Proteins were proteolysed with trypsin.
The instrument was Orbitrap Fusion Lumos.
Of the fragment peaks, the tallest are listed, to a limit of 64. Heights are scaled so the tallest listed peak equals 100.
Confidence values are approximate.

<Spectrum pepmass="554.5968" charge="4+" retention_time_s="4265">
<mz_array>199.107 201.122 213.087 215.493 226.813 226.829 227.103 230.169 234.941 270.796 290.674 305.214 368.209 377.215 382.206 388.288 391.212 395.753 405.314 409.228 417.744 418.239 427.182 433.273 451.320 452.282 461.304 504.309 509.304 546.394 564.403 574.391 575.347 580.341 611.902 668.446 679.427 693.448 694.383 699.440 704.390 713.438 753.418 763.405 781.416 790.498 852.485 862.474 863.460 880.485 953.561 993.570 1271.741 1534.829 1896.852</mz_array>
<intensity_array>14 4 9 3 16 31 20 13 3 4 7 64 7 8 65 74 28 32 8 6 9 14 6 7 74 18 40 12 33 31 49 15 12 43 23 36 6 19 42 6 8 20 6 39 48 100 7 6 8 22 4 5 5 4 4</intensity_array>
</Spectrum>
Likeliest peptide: [TMTpro]-FGANSVLK[TMTpro]PEIK[TMTpro]
Confidence: 0.99
Close rivals: none
Molecular formula: C84[13C]21H174N18[15N]6O26
Theoretical neutral mass: 2214.3558 Da
Share of listed intensity explained: 63%
Bonds covered: 11 of 11
Precursor neutral mass: 2214.358 Da
Matched peaks: 199.107 is internal PE-28, 227.103 is internal PE, 305.214 is tag ion, 395.753 is y4^2, 451.320 is y1, 452.282 is b1, 509.304 is b2, 546.394 is y2-18, 564.403 is y2, 580.341 is b3, 611.902 is y5^2, 668.446 is y6^2, 693.448 is y3, 694.383 is b4, 713.438 is b8^2, 753.418 is a5, 763.405 is b5-18, 781.416 is b5, 790.498 is y4, 852.485 is a6, 862.474 is b6-18, 863.460 is b6-17, 880.485 is b6, 993.570 is b7